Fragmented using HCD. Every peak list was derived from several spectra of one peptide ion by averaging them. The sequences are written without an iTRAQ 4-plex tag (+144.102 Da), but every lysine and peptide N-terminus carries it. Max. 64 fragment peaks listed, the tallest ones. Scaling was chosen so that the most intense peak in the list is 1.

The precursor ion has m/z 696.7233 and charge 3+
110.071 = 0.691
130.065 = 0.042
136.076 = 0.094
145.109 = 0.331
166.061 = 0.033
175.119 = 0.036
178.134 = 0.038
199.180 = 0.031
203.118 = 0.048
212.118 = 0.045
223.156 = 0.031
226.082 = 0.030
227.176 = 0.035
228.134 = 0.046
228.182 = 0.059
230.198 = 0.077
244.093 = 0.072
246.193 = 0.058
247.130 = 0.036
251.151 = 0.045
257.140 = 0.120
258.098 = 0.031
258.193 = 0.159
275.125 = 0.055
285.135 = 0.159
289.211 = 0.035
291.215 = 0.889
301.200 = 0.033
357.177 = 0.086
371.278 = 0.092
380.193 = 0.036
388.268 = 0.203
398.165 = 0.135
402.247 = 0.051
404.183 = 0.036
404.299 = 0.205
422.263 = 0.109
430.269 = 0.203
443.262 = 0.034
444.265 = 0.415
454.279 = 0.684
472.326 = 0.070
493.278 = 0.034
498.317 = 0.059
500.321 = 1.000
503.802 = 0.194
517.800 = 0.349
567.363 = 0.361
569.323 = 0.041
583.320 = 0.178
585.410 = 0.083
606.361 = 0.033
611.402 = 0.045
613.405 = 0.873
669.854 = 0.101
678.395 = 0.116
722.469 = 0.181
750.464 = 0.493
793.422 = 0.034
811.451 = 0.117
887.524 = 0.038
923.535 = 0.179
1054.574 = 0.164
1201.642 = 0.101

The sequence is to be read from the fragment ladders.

The precursor m/z of 696.7233 at charge 3+ translates to a neutral mass of 2087.148 Da.

y ladder as read from the C-terminus, with water plus a proton (19.018) as the base:
y1 291.215: +272.197 = K(+144.10)
y2 454.279: +163.064 = Y
y3 567.363: +113.084 = L/I
y? 923.535: +356.172 = a gap, not read here
y? 1054.574: +131.039 = M
y? 1201.642: +147.068 = F
Remainder from the last y ion to MH+: 886.51 = a gap, not read here

From the N-terminus, the b series, with one proton (1.007) as its origin:
b1 258.193: +257.186 = L/I with the terminal +144.10
b2 371.278: +113.085 = L/I
b3 500.321: +129.043 = E
b4 613.405: +113.084 = L/I
b5 750.464: +137.059 = H
b6 887.524: +137.060 = H

These steps get as far as LLELHHFM{356.172}LYK, leaving the gaps open. Mass does not tell L from I, so L stands for either.

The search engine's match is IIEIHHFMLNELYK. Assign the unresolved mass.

356.172 Da is LNE, whose residues add up to 356.170.
Peptide mass: 2087.148 Da (calculated).

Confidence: 99%
Matched peaks: y1 = 291.215, y2 = 454.279, y3 = 567.363, y6 = 923.535, y7 = 1054.574, y8 = 1201.642, y9++ = 669.854, b1 = 258.193, b2 = 371.278, b3 = 500.321, b4 = 613.405, b5 = 750.464, b6 = 887.524, b6++ = 444.265, b7++ = 517.800, b8++ = 583.320, y4-H2O = 678.395, y5-NH3 = 793.422, a1 = 230.198, a3 = 472.326, a4 = 585.410, a5 = 722.469, internal-IH-CO = 223.156, internal-NE-H2O = 226.082, internal-LN = 228.134, internal-NE = 244.093, internal-HH-CO = 247.130, internal-IH = 251.151, internal-HF-CO = 257.140, internal-HH = 275.125, internal-HF = 285.135, internal-LNE = 357.177, internal-EIH = 380.193, internal-IEIH = 493.278, H immonium = 110.071, Y immonium = 136.076, intact tag = 145.109